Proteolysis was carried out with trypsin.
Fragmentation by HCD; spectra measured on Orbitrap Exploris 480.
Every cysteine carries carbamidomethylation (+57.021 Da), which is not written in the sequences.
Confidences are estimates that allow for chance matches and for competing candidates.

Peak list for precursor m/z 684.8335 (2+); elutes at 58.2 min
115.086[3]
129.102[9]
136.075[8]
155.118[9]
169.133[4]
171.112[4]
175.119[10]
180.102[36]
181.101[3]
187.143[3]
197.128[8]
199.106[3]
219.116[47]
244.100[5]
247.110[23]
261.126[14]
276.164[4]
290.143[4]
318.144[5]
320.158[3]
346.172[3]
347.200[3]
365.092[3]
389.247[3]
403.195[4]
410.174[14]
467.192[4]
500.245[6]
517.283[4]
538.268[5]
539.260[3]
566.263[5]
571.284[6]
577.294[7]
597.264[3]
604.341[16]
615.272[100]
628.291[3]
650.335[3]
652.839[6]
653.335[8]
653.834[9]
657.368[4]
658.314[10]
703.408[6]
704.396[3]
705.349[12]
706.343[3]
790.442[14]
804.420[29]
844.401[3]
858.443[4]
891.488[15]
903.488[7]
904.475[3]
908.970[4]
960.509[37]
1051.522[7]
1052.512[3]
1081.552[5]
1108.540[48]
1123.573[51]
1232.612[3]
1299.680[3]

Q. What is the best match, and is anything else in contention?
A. LM[+15.9949]GCTSVSQLTR (prob. 0.99)

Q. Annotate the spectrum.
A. [(175.119, "y1"), (197.128, "b2-CH4SO"), (261.126, "b2"), (276.164, "y2"), (318.144, "b3"), (365.092, "internal M[+15.9949]GC"), (389.247, "y3"), (604.341, "y5"), (628.291, "y11^2"), (703.408, "y6"), (790.442, "y7"), (891.488, "y8"), (1051.522, "y9"), (1108.540, "y10")]
Further peaks fit a co-eluting peptide: M[+15.9949]VYGVVQTETAR (2+), giving b2 247.110, b3 410.174, b4 467.192, b5 566.263, y5 577.294, y6 705.349, y7 804.420, y8 903.488, y9 960.509, y10 1123.573